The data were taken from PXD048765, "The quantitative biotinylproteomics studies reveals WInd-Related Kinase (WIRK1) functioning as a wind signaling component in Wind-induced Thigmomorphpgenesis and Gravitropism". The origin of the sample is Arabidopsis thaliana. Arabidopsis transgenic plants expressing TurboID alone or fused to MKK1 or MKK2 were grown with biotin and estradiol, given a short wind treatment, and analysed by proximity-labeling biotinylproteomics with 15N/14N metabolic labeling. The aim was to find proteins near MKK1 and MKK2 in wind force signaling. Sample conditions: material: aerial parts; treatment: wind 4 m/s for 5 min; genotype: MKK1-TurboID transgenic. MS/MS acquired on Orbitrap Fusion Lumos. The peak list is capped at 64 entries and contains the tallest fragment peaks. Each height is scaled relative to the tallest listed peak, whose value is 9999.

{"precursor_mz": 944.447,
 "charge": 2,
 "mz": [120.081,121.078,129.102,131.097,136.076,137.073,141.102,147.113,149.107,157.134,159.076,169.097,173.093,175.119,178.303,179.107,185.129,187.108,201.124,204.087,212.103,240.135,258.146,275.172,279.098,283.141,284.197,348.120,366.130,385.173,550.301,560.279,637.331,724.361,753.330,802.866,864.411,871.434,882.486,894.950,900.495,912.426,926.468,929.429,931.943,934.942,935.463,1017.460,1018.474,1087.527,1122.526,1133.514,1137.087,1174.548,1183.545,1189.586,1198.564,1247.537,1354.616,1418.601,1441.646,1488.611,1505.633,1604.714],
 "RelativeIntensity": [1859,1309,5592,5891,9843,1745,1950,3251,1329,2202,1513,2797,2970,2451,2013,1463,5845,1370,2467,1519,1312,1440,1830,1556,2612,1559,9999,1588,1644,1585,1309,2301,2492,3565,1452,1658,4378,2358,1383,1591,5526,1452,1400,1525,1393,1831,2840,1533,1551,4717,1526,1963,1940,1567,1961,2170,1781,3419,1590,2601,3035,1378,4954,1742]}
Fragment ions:
120.081,imm(F)
129.102,y1-H2O
147.113,y1
157.134,a2
185.129,b2
258.146,y2-NH3
275.172,y2
284.197,b3
550.301,y4
637.331,y5
724.361,y6
753.330,y14++
802.866,y15++
871.434,y7
1017.460,b11
1018.474,y8
1183.545,y11-CH4SO
1247.537,y11
1354.616,y13-CH4SO
1418.601,y13
1441.646,y14-CH4SO
1488.611,y14-NH3
1505.633,y14
1604.714,y15
Proposed sequence: ALVVSGNGGDM(+15.99)FSSFQQK (confidence 0.99)
Monoisotopic mass: 1886.8833 Da | Bonds covered: 12 of 17 | Order not shown by the fragments: A1-L2, G6-N7, G8-D10, F15-Q16